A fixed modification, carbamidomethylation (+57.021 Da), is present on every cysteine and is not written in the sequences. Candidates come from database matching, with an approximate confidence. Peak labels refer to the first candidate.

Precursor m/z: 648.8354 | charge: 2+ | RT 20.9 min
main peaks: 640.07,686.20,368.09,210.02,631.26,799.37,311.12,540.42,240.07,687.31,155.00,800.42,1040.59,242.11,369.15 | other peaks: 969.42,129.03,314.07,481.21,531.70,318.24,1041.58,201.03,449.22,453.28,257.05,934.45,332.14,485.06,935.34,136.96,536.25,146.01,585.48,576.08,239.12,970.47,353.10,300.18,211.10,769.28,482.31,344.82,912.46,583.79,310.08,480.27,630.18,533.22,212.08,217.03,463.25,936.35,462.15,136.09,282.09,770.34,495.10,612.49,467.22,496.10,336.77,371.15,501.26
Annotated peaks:
136.96 y1-H2O
155.00 y1
239.12 b2-H2O
240.07 b2-NH3
242.11 y2
257.05 b2
300.18 a3
310.08 b3-H2O
311.12 b3-NH3
353.10 y3-H2O
368.09 b4-NH3
371.15 y3
467.22 y4-H2O
480.27 b5-H2O
481.21 b5-NH3
485.06 y4 or y9²⁺
640.07 precursor-H2O²⁺
686.20 y6
687.31 y6 iso1
799.37 y7
912.46 y8
969.42 y9
970.47 y9 iso1
1040.59 y10
1041.58 y10 iso1
Best hit: QQAGLISNNESK[+8.0142], probability 0.99
Theoretical neutral mass: 1295.6561 Da | Precursor mass error: +0.1 ppm | Bonds covered: 8 of 11 | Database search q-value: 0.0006 | Protein match: GRIP domain-containing protein RUD3 (RUD3, Q12234) | Taxon: Saccharomyces cerevisiae | Precursor neutral mass: 1295.656 Da | Residues whose order the peaks leave open: S7-N9

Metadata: Organism: Saccharomyces cerevisiae. The protein sample was treated with trypsin for digestion. Spectra from Orbitrap Fusion, fragmentation method HCD. Expect fragment mass errors of up to 0.5 m/z.